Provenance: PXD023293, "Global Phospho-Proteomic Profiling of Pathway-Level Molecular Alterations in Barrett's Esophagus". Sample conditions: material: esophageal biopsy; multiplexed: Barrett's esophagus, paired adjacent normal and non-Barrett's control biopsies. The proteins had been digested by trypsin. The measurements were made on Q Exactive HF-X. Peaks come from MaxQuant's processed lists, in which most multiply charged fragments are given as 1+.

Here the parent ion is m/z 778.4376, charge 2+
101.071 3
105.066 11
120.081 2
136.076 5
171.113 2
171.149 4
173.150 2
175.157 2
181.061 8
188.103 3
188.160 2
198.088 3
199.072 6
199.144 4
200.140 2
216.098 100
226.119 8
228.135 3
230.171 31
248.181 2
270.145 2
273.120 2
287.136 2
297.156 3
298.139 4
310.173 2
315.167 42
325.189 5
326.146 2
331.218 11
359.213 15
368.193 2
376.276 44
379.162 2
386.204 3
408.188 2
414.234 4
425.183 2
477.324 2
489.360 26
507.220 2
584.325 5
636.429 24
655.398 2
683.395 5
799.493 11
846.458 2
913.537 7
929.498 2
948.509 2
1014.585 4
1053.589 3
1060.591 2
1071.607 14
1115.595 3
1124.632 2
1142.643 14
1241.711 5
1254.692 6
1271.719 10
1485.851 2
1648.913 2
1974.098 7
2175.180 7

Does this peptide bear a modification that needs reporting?
Yes, specifically a TMT 6/10/11-plex tag on K12.

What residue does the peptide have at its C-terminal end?
Residue: lysine (K).

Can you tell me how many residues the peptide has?
Length: 12 residues.

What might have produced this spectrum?
* SQVVAGTNYFIK(+229.16) (0.99)

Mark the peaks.
101.071 imm(Q)
120.081 imm(F)
136.076 imm(Y)
171.113 internal VA
171.149 internal VV-CO
188.103 a2
198.088 b2-H2O
199.072 b2-NH3
199.144 internal VV
200.140 internal QV-CO
216.098 b2
228.135 internal QV
230.171 whole tag
273.120 internal GTN
297.156 b3-H2O
298.139 b3-NH3
315.167 b3
376.276 y1
379.162 internal TNY
414.234 b4
425.183 internal NYF
489.360 y2
636.429 y3
799.493 y4
913.537 y5
1014.585 y6
1053.589 y7-H2O
1071.607 y7
1124.632 y8-H2O
1142.643 y8
1241.711 y9